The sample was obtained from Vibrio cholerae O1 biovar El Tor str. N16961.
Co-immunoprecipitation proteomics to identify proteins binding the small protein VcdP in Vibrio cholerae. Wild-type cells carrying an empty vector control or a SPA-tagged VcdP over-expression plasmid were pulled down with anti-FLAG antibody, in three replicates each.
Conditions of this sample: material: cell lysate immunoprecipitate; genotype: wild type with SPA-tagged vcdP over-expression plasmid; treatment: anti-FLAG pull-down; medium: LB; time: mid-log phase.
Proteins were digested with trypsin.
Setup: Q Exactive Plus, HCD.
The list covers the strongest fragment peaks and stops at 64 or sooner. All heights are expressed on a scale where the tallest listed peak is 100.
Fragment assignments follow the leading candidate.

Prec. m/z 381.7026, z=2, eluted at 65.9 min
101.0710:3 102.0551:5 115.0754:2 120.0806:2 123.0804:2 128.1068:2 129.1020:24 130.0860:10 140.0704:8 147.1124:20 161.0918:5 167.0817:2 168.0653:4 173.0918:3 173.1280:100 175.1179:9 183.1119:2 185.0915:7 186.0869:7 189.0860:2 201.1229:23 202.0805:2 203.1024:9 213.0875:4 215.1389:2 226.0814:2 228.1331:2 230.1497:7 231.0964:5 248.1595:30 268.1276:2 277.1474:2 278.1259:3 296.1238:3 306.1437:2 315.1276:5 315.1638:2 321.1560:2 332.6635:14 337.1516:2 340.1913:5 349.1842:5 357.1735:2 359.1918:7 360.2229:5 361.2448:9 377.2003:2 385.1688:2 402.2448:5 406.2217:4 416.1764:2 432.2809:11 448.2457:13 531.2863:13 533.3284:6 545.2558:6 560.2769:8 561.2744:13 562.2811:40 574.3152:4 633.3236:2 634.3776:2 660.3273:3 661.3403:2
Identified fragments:
- y1 +K, 147.1124
- y2 +T, 248.1595
- y3 +E, 377.2003
- y5 +NA, 562.2811
- b2 +SL, 201.1229
- b3 +N, 315.1638
- y1-H2O, 129.1020
- y1-NH3, 130.0860
- y2-H2O, 230.1497
- y3-H2O, 359.1918
- y5-NH3, 545.2558
- b2-H2O, 183.1119
- a2, 173.1280
- internal-NA, 186.0869
- internal-ET-CO, 203.1024
- internal-ET-H2O, 213.0875
- internal-LN, 228.1331
- internal-ET, 231.0964
- internal-NAE, 315.1276
- internal-NAET, 416.1764
- imm E, 102.0551
Leading candidate: SLNAETK
How sure: 99%
Modifications: none; Bonds covered: 5 of 6; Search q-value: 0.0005; Taxon: Vibrio cholerae; Measured neutral mass: 761.391 Da